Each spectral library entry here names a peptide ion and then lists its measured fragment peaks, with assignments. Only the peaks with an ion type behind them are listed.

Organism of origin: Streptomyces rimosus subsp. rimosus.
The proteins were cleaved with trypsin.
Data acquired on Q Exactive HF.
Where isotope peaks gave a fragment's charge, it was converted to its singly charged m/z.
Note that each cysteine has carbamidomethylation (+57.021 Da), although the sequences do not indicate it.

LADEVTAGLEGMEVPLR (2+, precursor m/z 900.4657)
1100.579 <100> <y10> | 1043.558 <21> <y9> | 930.471 <16> <y8> | 801.430 <20> <y7> | 757.380 <5> <b8>
744.412 <6> <y6> | 682.348 <4> <b7-H2O> | 629.317 <3> <b6> | 613.370 <8> <y5> | 528.268 <7> <b5>
484.326 <21> <y4> | 429.199 <21> <b4> | 415.185 <12> <internal ADEV> | 411.188 <2> <b4-H2O> | 401.206 <11> <a4>
385.256 <40> <y3> | 368.230 <9> <y3-NH3> | 344.147 <18> <internal DEV> | 330.169 <3> <internal EVT> | 316.115 <15> <internal ADE>
312.156 <4> <internal EVT-H2O> | 300.156 <24> <b3> | 230.116 <2> <internal TAG> | 185.129 <12> <b2> | 175.119 <20> <y1>
157.134 <7> <a2>
Probability: 99%

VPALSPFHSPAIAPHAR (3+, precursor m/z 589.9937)
1668.887 <11> <y16> | 1650.899 <24> <y16-H2O> | 1553.834 <15> <y15-H2O> | 1500.799 <9> <y14> | 1482.786 <10> <y14-H2O>
1387.722 <14> <y13> | 1369.708 <13> <y13-H2O> | 1300.692 <21> <y12> | 1056.568 <18> <y10> | 1038.558 <17> <y10-H2O>
919.512 <31> <y9> | 834.960 <7> <y16^2+> | 832.481 <100> <y8> | 786.431 <12> <y15^2+> | 735.427 <11> <y7>
664.390 <12> <y6> | 641.844 <7> <y12-H2O^2+> | 480.269 <27> <y4> | 469.221 <6> <internal SPFH> | 369.215 <7> <internal PALS>
282.181 <9> <internal PAL> | 197.129 <16> <b2> | 175.119 <70> <y1> | 169.134 <16> <a2> | 158.093 <9> <y1-NH3>
Probability: 99%

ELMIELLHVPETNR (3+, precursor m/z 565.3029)
1451.766 <5> <y12> | 1320.729 <11> <y11> | 1207.645 <16> <y10> | 1189.638 <8> <y10-H2O> | 1078.601 <5> <b9>
965.520 <15> <y8> | 852.433 <45> <y7> | 715.374 <32> <y6> | 616.306 <100> <b5> | 599.278 <4> <y5-NH3>
539.805 <2> <b9^2+> | 493.277 <9> <internal ELLH> | 487.259 <5> <b4> | 469.249 <2> <b4-H2O> | 447.272 <2> <internal LHVP>
390.207 <4> <y3> | 374.175 <9> <b3> | 364.234 <5> <internal LLH> | 356.218 <10> <internal IEL> | 356.164 <9> <b3-H2O>
350.218 <5> <internal LHV> | 251.151 <7> <internal LH> | 245.132 <10> <internal LM> | 243.134 <26> <b2> | 237.135 <9> <internal HV>
227.176 <2> <internal LL> | 225.123 <5> <b2-H2O> | 223.155 <2> <internal LH-CO> | 217.137 <38> <internal LM-CO> | 215.140 <42> <a2>
209.140 <6> <internal HV-CO> | 199.181 <4> <internal LL-CO> | 197.129 <14> <internal VP> | 175.119 <18> <y1> | 169.134 <4> <internal VP-CO>
158.092 <2> <y1-NH3>
Probability: 99%

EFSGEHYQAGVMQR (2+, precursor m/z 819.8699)
1509.700 <22> <y13> | 1362.635 <13> <y12> | 1344.618 <11> <y12-H2O> | 1275.605 <27> <y11> | 1218.585 <4> <y10>
1205.536 <3> <b11> | 1089.534 <94> <y9> | 1049.434 <3> <b9> | 978.403 <8> <b8> | 960.394 <6> <b8-H2O>
952.468 <100> <y8> | 850.342 <11> <b7> | 832.334 <5> <b7-H2O> | 822.348 <9> <a7> | 789.406 <70> <y7>
772.386 <13> <y7-NH3> | 724.311 <2> <b13-NH3^2+> | 687.277 <21> <b6> | 681.815 <27> <y12^2+> | 669.263 <14> <b6-H2O>
661.348 <51> <y6> | 609.787 <2> <y10^2+> | 590.310 <35> <y5> | 536.760 <3> <y9-NH3^2+> | 533.288 <3> <y4>
434.221 <19> <y3> | 417.195 <5> <y3-NH3> | 411.166 <5> <internal SGEH> | 364.150 <2> <b3> | 346.141 <4> <b3-H2O>
324.132 <3> <internal GEH> | 303.179 <6> <y2> | 301.131 <10> <internal HY> | 286.151 <4> <y2-NH3> | 277.120 <5> <b2>
274.103 <5> <internal SGE> | 273.135 <6> <internal HY-CO> | 259.107 <5> <b2-H2O> | 249.124 <25> <a2> | 187.071 <6> <internal GE>
175.120 <36> <y1> | 158.092 <3> <y1-NH3> | 145.061 <2> <internal SG> | 136.076 <4> <immonium Y> | 120.081 <7> <immonium F>
Probability: 99%